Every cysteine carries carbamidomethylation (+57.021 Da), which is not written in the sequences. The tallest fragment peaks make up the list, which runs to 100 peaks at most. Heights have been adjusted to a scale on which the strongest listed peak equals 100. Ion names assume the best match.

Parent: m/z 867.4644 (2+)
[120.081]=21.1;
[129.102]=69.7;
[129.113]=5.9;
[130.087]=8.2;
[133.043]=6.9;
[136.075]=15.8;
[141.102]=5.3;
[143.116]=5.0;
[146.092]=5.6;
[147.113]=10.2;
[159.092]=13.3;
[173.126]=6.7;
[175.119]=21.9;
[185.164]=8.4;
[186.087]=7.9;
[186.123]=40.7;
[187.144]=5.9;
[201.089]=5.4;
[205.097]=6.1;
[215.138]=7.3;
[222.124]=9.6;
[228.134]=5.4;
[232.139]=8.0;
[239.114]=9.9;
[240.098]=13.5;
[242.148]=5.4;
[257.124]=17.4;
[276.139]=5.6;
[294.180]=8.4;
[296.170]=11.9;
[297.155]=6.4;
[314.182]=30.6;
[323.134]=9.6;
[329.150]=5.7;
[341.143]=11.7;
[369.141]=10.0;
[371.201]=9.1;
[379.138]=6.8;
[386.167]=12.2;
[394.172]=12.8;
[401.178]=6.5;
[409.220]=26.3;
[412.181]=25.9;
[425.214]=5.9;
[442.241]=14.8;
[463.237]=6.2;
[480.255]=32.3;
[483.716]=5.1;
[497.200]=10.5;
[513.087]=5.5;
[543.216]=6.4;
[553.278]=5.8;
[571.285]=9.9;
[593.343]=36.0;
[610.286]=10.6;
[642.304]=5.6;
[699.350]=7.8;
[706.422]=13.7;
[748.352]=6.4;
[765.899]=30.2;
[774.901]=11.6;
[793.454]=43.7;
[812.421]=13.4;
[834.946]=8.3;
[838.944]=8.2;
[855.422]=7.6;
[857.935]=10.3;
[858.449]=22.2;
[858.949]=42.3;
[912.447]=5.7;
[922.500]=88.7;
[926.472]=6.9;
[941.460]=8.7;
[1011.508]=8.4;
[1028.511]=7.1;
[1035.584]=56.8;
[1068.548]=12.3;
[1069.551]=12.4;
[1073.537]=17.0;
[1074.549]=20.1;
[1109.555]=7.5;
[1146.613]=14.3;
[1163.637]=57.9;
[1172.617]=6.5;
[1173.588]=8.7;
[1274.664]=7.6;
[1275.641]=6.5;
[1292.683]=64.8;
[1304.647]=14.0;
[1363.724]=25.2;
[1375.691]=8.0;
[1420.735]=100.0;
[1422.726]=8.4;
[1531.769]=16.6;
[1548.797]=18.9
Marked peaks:
ion	m/z
y1 +R	175.119
y3 +SF	409.220
y4 +A	480.255
y5 +L	593.343
y6 +I	706.422
y7 +S	793.454
y8 +E	922.500
y9 +I	1035.584
y10 +Q	1163.637
y11 +E	1292.683
y12 +A	1363.724
y13 +G	1420.735
y14 +Q	1548.797
y14^2+	774.901
y15^2+ +K	838.944
b2 +GK	186.123
b3 +Q	314.182
b4 +G	371.201
b5 +A	442.241
b6 +E	571.285
b7 +Q	699.350
b8 +I	812.421
b9 +E	941.460
b10 +S	1028.511
y4-NH3	463.237
y10-NH3	1146.613
y11-H2O	1274.664
y11-NH3	1275.641
y14-NH3	1531.769
y14-H2O^2+	765.899
b3-H2O	296.170
b3-NH3	297.155
b5-NH3	425.214
b6-H2O	553.278
p-H2O^2+	858.449
p-NH3^2+	858.949
int QG	186.087
int QI	242.148
int QGA	257.124
int QGAE	386.167
immonium F	120.081
immonium R	129.113
Candidate peptides: {"GKQGAEQIESILASFR": "99%"}
Mods: none | Mass error: +2.0 ppm | Intensity explained: 65% | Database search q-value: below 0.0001 | Protein match: Phosphoglucomutase (BATR1942_02255, A0ABN3Z9K5) | Residues: 465-480

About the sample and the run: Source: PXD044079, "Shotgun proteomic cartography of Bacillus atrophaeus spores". Sample source (organism): Bacillus atrophaeus ATCC 9372. Enzyme: trypsin. Acquired on Q Exactive HF.